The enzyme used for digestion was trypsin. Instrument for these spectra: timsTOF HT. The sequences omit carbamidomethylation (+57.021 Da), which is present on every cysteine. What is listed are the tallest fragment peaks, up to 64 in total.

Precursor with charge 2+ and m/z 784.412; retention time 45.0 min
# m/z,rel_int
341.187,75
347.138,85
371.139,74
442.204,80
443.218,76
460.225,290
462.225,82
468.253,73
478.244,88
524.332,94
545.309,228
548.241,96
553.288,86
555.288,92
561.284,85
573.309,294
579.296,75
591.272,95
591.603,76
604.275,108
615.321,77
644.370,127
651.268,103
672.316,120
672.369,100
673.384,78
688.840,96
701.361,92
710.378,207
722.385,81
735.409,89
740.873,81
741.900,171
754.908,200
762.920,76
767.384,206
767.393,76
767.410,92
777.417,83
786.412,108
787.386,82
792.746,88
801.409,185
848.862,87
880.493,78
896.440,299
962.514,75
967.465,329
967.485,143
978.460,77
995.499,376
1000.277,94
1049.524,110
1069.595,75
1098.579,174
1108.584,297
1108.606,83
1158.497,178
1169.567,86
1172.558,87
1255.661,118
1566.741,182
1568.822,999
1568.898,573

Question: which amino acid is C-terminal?
The residue is lysine (K).

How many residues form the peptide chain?
It contains 15 residues.

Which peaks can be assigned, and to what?
995.499 (y9); 896.440 (y8); 1108.584 (y10); 573.309 (b6); 460.225 (b5); 545.309 (a6); 710.378 (y6); 801.409 (b8); 1255.661 (y11); 672.369 (b7); 555.288 (b6-H2O); 740.873 (y14^2+); 442.204 (b5-H2O); 978.460 (y9-NH3); 767.393 (y7)

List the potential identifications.
SPGAFLVEGYTAEVK
Probability correct: 0.99

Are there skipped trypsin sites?
None.

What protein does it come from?
Peptidase C1A papain C-terminal domain-containing protein (D1632_06025, A0A3M7LAY4), residues 271 to 285.

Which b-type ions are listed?
b5, b6, b7 and b8.

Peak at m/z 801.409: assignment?
Ion b8 is the peak at m/z 801.409: the first 8 residues (SPGAFLVE), charge 1+.